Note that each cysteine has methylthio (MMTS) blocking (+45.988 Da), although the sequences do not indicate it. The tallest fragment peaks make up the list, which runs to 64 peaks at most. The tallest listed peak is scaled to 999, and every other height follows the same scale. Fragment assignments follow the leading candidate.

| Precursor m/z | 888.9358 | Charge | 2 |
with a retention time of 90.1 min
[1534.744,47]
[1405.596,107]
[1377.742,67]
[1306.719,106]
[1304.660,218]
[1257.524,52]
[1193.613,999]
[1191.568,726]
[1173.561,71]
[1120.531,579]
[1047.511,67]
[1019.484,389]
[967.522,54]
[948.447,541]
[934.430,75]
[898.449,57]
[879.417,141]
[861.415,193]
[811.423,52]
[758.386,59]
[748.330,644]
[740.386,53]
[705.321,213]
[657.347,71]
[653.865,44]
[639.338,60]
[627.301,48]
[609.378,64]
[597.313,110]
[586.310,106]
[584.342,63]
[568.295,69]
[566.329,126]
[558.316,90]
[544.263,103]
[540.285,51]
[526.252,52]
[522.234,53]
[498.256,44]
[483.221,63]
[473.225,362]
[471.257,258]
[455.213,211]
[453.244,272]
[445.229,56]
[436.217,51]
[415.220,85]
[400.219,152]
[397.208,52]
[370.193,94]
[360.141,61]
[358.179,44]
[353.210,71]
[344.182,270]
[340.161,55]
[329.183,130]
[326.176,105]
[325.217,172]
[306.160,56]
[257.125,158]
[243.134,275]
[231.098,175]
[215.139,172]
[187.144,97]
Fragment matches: a2 = 215.139 | int(ET) = 231.098 | b2 = 243.134 | y2 = 306.160 | b3 = 344.182 | int(ETE) = 360.141 | int(TEIA) = 415.220 | a4 = 445.229 | b4-H2O = 455.213 | b4 = 473.225 | y4 = 522.234 | a5 = 558.316 | b5-H2O = 568.295 | b5 = 586.310 | b6-H2O = 639.338 | b6 = 657.347 | b7-H2O = 740.386 | y6 = 748.330 | b8-H2O = 811.423 | y7 = 861.415 | b9-H2O = 898.449 | y8 = 948.447 | y9 = 1019.484 | y10 = 1120.531 | y11-H2O = 1173.561 | y11 = 1191.568 | y12 = 1304.660 | y14 = 1534.744
Proposed peptide: LETEIATASLPESEMR, probability 0.99
Chemical formula: C74H125N19O29S; Calculated mass: 1775.8611 Da; Precursor mass error: -2.3 ppm; Intensity explained: 57%; Organism: Heligmosomoides polygyrus

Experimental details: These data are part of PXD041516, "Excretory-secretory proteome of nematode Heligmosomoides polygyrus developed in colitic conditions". Origin (species): Heligmosomoides polygyrus bakeri. Sample details: material: excretory-secretory products; time: L4 stage (6 days post infection). The sample was digested using trypsin. Spectra from LTQ Orbitrap Elite.